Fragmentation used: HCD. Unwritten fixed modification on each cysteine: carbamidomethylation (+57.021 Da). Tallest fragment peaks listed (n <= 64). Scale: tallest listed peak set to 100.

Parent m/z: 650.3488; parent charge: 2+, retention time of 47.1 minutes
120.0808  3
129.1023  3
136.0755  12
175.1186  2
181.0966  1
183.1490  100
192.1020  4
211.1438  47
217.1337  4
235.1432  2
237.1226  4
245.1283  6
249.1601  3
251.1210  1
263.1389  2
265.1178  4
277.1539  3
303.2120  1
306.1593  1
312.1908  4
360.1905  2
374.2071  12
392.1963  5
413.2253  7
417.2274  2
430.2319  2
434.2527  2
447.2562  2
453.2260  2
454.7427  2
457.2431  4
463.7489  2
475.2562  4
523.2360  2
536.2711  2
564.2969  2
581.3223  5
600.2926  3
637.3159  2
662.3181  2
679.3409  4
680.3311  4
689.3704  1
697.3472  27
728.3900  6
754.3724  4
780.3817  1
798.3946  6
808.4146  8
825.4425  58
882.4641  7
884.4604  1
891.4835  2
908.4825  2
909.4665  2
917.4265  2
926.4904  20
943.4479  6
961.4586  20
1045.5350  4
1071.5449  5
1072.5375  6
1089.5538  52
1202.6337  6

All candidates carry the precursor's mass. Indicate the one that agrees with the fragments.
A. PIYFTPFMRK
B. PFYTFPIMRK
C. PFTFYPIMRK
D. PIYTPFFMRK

D; PIYTPFFMRK. b and y ions that find a matching peak: 9 for A, 4 for B, 4 for C and 13 for D.

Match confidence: firm
Matched peaks: 120.08: imm F; 129.10: y(1)-H2O; 136.08: imm Y; 183.15: a(2); 211.14: b(2); 217.13: PF-CO internal; 237.12: YT-CO internal; 245.13: PF internal; 249.16: IY-CO internal; 265.12: YT internal; 277.15: IY internal; 303.21: y(2); 374.21: b(3); 392.20: PFF internal; 413.23: y(6)++; 417.23: y(3)-NH3; 434.25: y(3); 447.26: a(4); 454.74: y(7)-H2O++; 457.24: b(4)-H2O; 463.75: y(7)++; 475.26: b(4); 523.24: PFFM internal; 536.27: y(8)-H2O++; 564.30: y(4)-NH3; 581.32: y(4); 679.34: PFFMR internal; 728.39: y(5); 808.41: y(6)-NH3; 825.44: y(6); 908.48: y(7)-H2O; 909.47: y(7)-NH3; 926.49: y(7); 1071.54: y(8)-H2O; 1089.55: y(8); 1202.63: y(9)